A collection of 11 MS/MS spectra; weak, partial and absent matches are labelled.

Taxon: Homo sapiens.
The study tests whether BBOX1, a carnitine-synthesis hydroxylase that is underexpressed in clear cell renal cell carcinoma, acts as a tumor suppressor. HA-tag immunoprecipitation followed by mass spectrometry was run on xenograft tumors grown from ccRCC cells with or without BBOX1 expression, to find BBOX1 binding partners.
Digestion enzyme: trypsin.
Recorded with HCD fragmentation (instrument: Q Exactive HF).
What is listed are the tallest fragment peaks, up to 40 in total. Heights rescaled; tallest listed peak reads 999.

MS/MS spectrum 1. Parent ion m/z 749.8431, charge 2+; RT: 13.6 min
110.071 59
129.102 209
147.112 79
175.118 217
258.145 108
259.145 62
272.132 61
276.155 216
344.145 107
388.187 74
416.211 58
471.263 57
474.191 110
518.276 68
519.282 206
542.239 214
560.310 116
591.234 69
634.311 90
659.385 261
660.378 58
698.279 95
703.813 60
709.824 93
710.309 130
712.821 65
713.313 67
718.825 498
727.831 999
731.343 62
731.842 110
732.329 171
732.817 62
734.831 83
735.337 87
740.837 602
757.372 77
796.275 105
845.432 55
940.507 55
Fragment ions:
ion	m/z
y1	175.118
int(VAS)	258.145
y2-NH3	272.132
b4	416.211
y4-H2O	471.263
y10++	542.239
y5	560.310
y11-NH3++	591.234
y6	659.385
precursor-H2O++	740.837
y7-NH3	757.372
y8	845.432
Suggested sequence: KATDAEADVASLNR plus a calcium ion in place of two protons (+37.947 Da), site not determined, tentative

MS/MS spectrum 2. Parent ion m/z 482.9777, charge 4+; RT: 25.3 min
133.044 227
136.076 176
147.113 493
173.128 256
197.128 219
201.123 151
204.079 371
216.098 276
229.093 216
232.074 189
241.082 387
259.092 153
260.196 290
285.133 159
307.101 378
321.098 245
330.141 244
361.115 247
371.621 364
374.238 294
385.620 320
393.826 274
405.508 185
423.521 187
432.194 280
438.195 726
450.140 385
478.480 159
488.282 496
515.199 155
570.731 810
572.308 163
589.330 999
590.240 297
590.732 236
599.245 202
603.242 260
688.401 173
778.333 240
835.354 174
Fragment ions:
ion	m/z
a1	133.044
y1	147.113
int(TV-CO)	173.128
int(TV)	201.123
a2	204.079
int(TN)	216.098
int(NN)	229.093
b2	232.074
int(EE-H2O)	241.082
int(EE)	259.092
y2	260.196
int(TNN)	330.141
b3	361.115
y3	374.238
precursor-H2O++++	478.480
y4	488.282
b9++	570.731
y5-NH3	572.308
y5	589.330
y6	688.401
b13++	778.333
b14++	835.354
Suggested sequence: C(cam)AELEEELKTVTNNLK and a calcium ion in place of two protons (+37.947 Da), position not fixed by the fragments, fairly confident

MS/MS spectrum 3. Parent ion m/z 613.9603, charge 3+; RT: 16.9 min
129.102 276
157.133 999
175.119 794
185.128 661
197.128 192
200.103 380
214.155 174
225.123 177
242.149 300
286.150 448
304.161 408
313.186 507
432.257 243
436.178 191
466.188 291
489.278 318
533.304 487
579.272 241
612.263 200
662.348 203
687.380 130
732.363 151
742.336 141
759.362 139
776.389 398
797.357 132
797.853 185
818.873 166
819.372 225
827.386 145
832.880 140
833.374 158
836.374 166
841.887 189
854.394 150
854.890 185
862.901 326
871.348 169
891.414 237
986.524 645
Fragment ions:
ion	m/z
a2	157.133
y1	175.119
b2	185.128
int(AQ)	200.103
int(QL-CO)	214.155
int(QL)	242.149
y2-H2O	286.150
y2	304.161
b3	313.186
y3	432.257
int(AQLE(al))	466.188
y4	533.304
b5	579.272
y5	662.348
y6-NH3	759.362
y6	776.389
y13-H2O++	819.372
b14++	833.374
b7	836.374
y14-H2O++	854.890
y7	891.414
Suggested sequence: IAQLEEQLDNETKER and an aluminium ion in place of three protons (+23.958 Da), position not fixed by the fragments, fairly confident

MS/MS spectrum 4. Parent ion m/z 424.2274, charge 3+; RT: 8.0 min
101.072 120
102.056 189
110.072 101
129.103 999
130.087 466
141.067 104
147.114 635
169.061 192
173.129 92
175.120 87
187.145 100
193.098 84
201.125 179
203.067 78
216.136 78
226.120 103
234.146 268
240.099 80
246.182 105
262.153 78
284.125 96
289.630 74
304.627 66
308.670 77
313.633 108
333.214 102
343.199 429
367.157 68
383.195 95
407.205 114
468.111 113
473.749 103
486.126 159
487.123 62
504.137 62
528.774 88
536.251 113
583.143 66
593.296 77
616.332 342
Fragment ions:
ion	m/z
imm. E	102.056
y1-H2O	129.103
y1-NH3	130.087
y1	147.114
a2	187.145
y2-H2O	216.136
y2	234.146
int(PGE)	284.125
y6++	308.670
y3	333.214
b4	343.199
int(PGEV)	383.195
y11++	528.774
y6	616.332
Suggested sequence: LTGASD(-h2o)KPGEVSK, tentative; LT(-h2o)GASDKPGEVSK, doubtful; LTGAS(-h2o)DKPGEVSK, doubtful
The peaks do not settle the modification site.

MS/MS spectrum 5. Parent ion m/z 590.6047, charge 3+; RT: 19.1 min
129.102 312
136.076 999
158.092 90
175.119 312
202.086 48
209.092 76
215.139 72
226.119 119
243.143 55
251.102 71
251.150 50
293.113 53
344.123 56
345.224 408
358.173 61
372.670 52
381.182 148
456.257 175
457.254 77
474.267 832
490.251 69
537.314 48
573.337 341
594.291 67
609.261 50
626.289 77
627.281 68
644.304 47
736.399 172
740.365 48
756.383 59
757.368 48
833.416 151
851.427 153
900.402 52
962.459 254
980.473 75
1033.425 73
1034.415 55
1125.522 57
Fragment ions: no assignments
Suggested sequence: none found

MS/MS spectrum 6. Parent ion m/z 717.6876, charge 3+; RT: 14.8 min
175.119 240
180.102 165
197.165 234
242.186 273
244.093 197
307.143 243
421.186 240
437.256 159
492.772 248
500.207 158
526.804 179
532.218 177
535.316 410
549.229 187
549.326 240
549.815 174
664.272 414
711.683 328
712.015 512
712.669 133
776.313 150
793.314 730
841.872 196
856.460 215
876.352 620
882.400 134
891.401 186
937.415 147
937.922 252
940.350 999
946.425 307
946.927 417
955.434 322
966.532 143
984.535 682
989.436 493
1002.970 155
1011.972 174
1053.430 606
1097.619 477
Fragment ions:
ion	m/z
y1	175.119
b2	242.186
y8++	500.207
precursor-H2O+++	711.683
precursor-NH3+++	712.015
y13-H2O++	776.313
y14++	841.872
y15-H2O++	882.400
y15++	891.401
y16-H2O++	946.425
y16-NH3++	946.927
y16++	955.434
y17-H2O++	1002.970
y17++	1011.972
Suggested sequence: KIQVLQQQADDAEERAER plus an aluminium ion in place of three protons (+23.958 Da), site not determined, tentative

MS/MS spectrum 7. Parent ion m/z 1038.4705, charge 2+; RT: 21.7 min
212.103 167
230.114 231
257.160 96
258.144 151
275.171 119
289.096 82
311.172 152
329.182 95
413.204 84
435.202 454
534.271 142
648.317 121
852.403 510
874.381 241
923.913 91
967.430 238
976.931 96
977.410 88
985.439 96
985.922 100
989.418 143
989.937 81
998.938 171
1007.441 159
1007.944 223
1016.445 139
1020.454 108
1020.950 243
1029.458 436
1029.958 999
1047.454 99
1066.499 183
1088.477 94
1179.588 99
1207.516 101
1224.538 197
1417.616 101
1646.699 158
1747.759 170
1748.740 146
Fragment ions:
ion	m/z
b2-H2O	212.103
b2	230.114
y2-H2O	257.160
y2-NH3	258.144
y2	275.171
int(C(cam)Q)	289.096
b3-H2O	311.172
b3	329.182
b4-NH3	413.204
y3	435.202
y4	534.271
y5	648.317
y7	852.403
y16++	874.381
y17++	923.913
y8	967.430
precursor-H2O++	1029.458
precursor-NH3++	1029.958
y9	1066.499
y10	1179.588
b12-NH3	1207.516
b12	1224.538
y15	1646.699
y16	1747.759
Suggested sequence: QTVTGGDSEIVDGFNVC(cam)QK, carrying a sodium ion in place of a proton (+21.982 Da) at an undetermined site, fairly confident

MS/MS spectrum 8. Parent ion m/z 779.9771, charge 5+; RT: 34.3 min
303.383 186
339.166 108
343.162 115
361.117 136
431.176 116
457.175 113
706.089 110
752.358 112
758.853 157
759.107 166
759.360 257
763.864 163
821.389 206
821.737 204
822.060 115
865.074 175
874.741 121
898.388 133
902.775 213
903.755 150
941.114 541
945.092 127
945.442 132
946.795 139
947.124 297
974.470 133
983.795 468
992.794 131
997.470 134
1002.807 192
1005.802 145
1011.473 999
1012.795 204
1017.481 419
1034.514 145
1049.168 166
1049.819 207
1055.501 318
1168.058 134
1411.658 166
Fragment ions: no assignments
Suggested sequence: unknown

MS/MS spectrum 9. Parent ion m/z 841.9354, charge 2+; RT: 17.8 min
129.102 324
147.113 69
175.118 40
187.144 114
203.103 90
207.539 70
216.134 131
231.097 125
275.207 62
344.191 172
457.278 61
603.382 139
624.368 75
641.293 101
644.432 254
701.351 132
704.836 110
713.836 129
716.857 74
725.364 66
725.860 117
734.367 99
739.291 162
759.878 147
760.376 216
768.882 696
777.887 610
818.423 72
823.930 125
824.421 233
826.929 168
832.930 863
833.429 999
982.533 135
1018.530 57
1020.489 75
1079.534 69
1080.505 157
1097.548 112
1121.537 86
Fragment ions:
ion	m/z
y1-H2O	129.102
y1	147.113
b2	216.134
y2	275.207
b3	344.191
b4	457.278
y5	603.382
b6	701.351
b12++	704.836
y12-H2O++	725.364
y12-NH3++	725.860
y12++	734.367
b13-H2O++	759.878
b13-NH3++	760.376
b13++	768.882
precursor-H2O++	832.930
precursor-NH3++	833.429
y8	982.533
y9-H2O	1079.534
y9	1097.548
Suggested sequence: SKQLEDELVSLQKK + a calcium ion in place of two protons (+37.947 Da) (site open), fairly confident

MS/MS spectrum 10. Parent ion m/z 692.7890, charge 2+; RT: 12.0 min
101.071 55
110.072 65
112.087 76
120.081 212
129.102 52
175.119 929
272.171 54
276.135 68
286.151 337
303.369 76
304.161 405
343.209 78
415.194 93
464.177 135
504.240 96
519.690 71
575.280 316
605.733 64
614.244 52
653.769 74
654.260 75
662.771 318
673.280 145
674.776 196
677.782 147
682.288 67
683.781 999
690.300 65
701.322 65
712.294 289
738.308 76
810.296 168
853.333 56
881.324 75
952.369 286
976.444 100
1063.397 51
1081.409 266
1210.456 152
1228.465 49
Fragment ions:
ion	m/z
imm. Q	101.071
imm. R-NH3	112.087
y1	175.119
y2-H2O	286.151
y2	304.161
y3-H2O	415.194
y4	504.240
y9-H2O++	519.690
y5	575.280
y6-NH3	673.280
precursor-H2O++	683.781
y6	690.300
b7	810.296
b8	881.324
b9	952.369
b10-H2O	1063.397
b10	1081.409
b11	1210.456
Suggested sequence: SLQEQADAAEER and a potassium ion in place of a proton (+37.956 Da), position not fixed by the fragments, fairly confident

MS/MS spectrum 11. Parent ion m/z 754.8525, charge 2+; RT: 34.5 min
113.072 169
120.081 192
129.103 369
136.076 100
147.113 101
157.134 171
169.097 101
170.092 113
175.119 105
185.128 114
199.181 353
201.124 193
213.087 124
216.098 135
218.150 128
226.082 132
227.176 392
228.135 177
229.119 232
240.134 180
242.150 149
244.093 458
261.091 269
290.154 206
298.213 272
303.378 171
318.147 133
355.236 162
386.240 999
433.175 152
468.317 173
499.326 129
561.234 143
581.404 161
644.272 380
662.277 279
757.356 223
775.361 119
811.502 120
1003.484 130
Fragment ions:
ion	m/z
y2-H2O	261.091
a2	290.154
b2	318.147
b3	433.175
b4	561.234
b5-H2O	644.272
b5	662.277
b6-H2O	757.356
b6	775.361
b8	1003.484
Suggested sequence: (cam)-M(ox)LDQTLLDLNEM, leaning